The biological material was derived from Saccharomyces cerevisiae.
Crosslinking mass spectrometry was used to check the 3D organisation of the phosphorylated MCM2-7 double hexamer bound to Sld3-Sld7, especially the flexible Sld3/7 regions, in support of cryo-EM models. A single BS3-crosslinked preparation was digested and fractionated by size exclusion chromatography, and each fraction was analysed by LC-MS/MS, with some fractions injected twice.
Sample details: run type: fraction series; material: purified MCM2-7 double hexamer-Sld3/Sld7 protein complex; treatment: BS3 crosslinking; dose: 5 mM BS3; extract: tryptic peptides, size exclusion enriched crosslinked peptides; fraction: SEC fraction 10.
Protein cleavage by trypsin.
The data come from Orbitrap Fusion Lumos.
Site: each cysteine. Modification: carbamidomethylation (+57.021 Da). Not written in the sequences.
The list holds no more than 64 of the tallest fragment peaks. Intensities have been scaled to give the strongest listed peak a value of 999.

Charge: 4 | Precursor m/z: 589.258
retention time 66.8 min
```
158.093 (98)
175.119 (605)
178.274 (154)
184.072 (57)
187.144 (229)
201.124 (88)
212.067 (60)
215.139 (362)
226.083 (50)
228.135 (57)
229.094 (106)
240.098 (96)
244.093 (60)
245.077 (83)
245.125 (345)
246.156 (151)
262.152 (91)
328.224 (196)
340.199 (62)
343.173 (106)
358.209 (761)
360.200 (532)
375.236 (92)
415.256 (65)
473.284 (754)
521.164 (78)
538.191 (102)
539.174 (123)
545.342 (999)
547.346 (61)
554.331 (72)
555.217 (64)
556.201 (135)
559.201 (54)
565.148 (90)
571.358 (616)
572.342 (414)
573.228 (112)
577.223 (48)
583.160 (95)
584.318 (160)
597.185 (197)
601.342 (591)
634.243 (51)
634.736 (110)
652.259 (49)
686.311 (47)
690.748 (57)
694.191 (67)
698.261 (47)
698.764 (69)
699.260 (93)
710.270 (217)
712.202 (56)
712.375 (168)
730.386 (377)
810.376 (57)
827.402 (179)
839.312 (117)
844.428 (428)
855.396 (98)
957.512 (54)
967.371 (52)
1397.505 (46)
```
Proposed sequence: NNGESAIEQGEDEINEQLNAR and an aluminium ion in place of three protons (+23.958 Da), position not fixed by the fragments 0.90
Source protein: DNA replication licensing factor MCM2 (MCM2, P29469) | Taxon: Saccharomyces cerevisiae | Neutral mass: 2353.003 Da
Fragment ions: 175.119 y1 | 246.156 y2 | 360.200 y3 | 473.284 y4 | 601.342 y5 | 730.386 y6 | 844.428 y7 | 957.512 y8 | 229.094 b2 | 597.185 b6 | 710.270 b7 | 839.312 b8 | 967.371 b9 | 1397.505 b13 | 158.093 y1-NH3 | 343.173 y3-NH3 | 584.318 y5-NH3 | 712.375 y6-H2O | 827.402 y7-NH3 | 212.067 b2-NH3 | 226.083 int NE-H2O | 228.135 int IN | 244.093 int NE | 245.077 int ED